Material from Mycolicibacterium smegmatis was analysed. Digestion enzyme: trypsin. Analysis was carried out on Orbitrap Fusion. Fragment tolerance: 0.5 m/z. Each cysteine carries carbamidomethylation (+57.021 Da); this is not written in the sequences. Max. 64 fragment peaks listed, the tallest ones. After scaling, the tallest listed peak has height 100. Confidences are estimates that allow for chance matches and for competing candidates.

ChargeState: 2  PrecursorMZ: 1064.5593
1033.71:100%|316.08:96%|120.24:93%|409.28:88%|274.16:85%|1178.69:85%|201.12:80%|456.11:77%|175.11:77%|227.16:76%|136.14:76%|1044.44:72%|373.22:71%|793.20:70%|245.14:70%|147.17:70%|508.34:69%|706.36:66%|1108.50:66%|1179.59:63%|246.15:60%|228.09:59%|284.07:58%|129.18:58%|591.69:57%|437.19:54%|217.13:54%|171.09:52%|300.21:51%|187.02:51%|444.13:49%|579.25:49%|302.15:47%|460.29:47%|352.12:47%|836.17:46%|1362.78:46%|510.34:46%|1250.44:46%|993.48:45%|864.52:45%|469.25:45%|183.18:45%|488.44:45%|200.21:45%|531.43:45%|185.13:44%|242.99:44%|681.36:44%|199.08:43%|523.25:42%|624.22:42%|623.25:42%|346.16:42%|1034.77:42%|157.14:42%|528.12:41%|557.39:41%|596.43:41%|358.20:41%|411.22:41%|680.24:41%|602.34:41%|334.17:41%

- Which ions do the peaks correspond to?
  147.17 is y1 +K | 409.28 is y3 +YV | 508.34 is y4 +V | 623.25 is y5 +D | 864.52 is y8 +AGL | 1178.69 is y11 +ADQ | 1362.78 is y13 +AI | 171.09 is b2 +LG | 129.18 is y1-H2O | 300.21 is b3-H2O | 120.24 is imm. F | 136.14 is imm. Y | 1179.59 is y11 isotope

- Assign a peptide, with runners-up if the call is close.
  LGFFGPFAIADQAGLDVYVK
Certainty: very high, 99%

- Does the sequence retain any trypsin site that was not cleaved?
  Zero.

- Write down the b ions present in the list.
  b2.

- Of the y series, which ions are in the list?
  y1, y3, y4, y5, y8, y11 and y13.

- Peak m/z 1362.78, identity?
  That's y13 at m/z 1362.78, in other words the last 13 residues (AIADQAGLDVYVK), charge 1+.